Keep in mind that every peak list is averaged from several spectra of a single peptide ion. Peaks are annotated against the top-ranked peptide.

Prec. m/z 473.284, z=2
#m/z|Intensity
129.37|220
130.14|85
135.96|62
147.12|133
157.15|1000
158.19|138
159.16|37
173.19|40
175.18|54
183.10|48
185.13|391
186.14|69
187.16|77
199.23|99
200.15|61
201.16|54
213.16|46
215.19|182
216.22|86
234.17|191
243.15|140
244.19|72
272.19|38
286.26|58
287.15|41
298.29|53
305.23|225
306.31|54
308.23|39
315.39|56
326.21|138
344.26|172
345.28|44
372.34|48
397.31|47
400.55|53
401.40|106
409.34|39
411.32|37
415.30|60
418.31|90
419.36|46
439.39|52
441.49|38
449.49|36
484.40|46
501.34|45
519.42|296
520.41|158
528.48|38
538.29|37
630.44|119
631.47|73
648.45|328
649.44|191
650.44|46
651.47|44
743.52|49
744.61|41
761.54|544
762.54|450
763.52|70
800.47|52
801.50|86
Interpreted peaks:
147.12,y1 +K
234.17,y2 +S
305.23,y3 +A
418.31,y4 +L
519.42,y5 +T
648.45,y6 +E
761.54,y7 +L
185.13,b2 +AL
298.29,b3 +L
528.48,b5 +ET
501.34,y5-H2O
630.44,y6-H2O
743.52,y7-H2O
409.34,b4-H2O
157.15,a2
Putative IDs:
- ALLETLASK: 99%
PTMs: none | Molecular formula: C42H76N10O14 | Calculated monoisotopic mass: 944.5542 Da

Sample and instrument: Sample: Zea mays. The spectra were recorded with HCD fragmentation. The fragment scans are low resolution (about ±0.5 m/z).